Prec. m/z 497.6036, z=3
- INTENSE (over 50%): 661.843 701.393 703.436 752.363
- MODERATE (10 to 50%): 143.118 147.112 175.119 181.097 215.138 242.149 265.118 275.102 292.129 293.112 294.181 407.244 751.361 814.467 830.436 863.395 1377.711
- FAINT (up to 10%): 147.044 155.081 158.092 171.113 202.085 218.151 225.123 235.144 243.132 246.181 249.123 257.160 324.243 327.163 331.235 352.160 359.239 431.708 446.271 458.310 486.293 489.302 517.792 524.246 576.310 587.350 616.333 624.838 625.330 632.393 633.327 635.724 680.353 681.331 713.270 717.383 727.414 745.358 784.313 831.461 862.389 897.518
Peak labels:
a2	215.14
y13	1377.71
y1	147.11
y10++	517.79
y9	897.52
y13-H2O++	680.35
y2	218.15
b2-H2O	225.12
y7	727.41
y12++	624.84
b2	243.13
y12-NH3++	616.33
y3	331.24
ID: IEVDHGLTSAHIAK (prob. 0.90)
Bonds covered: 8 of 13
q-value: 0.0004
From protein: Ribosomal L1 domain-containing protein (CELE_F53F4.11, Q20720)
Neutral mass: 1489.789 Da
Residues the ladder does not order: V3-D4, G6-L7, T8-H11

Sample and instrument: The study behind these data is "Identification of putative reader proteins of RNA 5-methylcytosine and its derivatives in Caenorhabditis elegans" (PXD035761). The sample is from Caenorhabditis elegans. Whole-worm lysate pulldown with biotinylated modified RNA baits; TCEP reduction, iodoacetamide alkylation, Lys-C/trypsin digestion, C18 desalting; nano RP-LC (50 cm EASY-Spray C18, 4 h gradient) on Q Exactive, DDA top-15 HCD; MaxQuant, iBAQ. Recorded for this sample: material: whole worm lysate, RNA bait pulldown; time: gravid adult; medium: NGM plates with E. coli HB101. The peptides result from digestion with trypsin. Data were collected on Q Exactive. The peak lists were processed by MaxQuant, which moves fragments of known charge to their 1+ m/z.